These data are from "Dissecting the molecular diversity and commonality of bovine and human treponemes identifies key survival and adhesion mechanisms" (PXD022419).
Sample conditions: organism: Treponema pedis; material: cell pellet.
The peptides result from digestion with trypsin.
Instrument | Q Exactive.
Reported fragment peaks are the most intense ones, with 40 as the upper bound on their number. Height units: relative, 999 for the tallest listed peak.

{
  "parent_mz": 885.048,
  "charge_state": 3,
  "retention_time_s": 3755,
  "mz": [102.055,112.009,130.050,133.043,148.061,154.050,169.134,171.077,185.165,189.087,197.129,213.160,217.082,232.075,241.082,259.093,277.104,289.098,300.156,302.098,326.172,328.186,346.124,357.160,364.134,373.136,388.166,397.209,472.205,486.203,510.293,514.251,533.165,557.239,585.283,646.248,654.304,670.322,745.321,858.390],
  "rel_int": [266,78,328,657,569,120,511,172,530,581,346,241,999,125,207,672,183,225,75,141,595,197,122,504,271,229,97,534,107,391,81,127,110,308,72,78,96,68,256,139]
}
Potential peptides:
1) VIDADAC[Carbamidomethyl]ISC[Carbamidomethyl]GAC[Carbamidomethyl]AGVC[Carbamidomethyl]PVEAISEE 0.90
PTMs: carbamidomethylation on C7, carbamidomethylation on C10, carbamidomethylation on C13 and carbamidomethylation on C17; Formula: C106H173N29O42S4; Theoretical neutral mass: 2652.1176 Da; Cleavages seen: 8 of 24; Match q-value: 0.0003; From protein: Ferredoxin, 2(4Fe-4S) (TPE_2357, S6A4V7); Residues: 34-58
Marked peaks:
- 102.06: immonium E
- 130.05: y1-18
- 133.04: immonium C(cam)
- 148.06: y1
- 185.17: a2
- 213.16: b2
- 259.09: y2-18
- 277.10: y2
- 289.10: int. C[Carbamidomethyl]GA
- 300.16: int. IDA
- 302.10: int. DAD
- 326.17: int. PVE
- 328.19: b3
- 346.12: y3-18
- 357.16: int. VC[Carbamidomethyl]P
- 364.13: y3
- 373.14: int. DADA
- 388.17: int. C[Carbamidomethyl]AGV
- 397.21: int. PVEA
- 486.20: int. C[Carbamidomethyl]PVE
- 510.29: int. PVEAI
- 514.25: b5
- 585.28: b6
- 745.32: b7